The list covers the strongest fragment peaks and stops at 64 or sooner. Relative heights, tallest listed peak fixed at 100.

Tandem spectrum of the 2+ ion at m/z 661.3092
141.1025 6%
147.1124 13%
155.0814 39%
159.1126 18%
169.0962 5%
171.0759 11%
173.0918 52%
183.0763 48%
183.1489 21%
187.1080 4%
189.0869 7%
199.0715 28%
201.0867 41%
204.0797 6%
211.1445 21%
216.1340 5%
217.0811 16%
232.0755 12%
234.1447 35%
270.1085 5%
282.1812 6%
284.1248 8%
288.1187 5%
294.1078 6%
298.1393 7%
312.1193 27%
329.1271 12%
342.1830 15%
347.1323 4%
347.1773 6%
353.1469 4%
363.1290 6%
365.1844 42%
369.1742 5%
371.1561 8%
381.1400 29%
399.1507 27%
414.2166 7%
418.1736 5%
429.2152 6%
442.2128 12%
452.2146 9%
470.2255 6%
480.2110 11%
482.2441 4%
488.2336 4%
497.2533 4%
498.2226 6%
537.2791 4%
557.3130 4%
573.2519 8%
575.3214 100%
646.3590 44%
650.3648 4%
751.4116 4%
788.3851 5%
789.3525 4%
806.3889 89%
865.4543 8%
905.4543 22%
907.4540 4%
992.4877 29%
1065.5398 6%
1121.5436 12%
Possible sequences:
#1 EAESVC(cam)APIMSK, very high
Elemental formula: C54H92N14O20S2
Precursor mass error: -1.2 ppm
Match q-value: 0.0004
Neutral mass: 1320.604 Da
Ions assigned: 141.1025 is internal AP-28; 147.1124 is y1; 159.1126 is internal SV-28; 169.0962 is internal AP; 173.0918 is a2; 183.0763 is b2-18; 183.1489 is internal PI-28; 187.1080 is internal SV; 189.0869 is internal ES-28; 199.0715 is internal ES-18; 201.0867 is b2; 204.0797 is internal C(cam)A-28; 211.1445 is internal PI; 216.1340 is y2-18; 217.0811 is internal ES; 232.0755 is internal C(cam)A; 234.1447 is y2; 270.1085 is internal AES-18; 282.1812 is internal API; 288.1187 is internal AES; 312.1193 is b3-18; 329.1271 is internal C(cam)AP; 342.1830 is internal PIM; 347.1773 is y3-18; 365.1844 is y3; 399.1507 is b4-18; 418.1736 is internal SVC(cam)A; 429.2152 is internal PIMS; 442.2128 is internal C(cam)API; 488.2336 is y9-17^2+; 498.2226 is b5-18; 557.3130 is y5-18; 575.3214 is y5; 646.3590 is y6; 788.3851 is y7-18; 806.3889 is y7; 905.4543 is y8; 992.4877 is y9

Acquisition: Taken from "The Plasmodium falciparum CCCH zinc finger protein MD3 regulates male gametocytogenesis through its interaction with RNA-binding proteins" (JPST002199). Sample conditions: organism: Plasmodium falciparum. Digestion protease: trypsin. Fragmentation mode: HCD.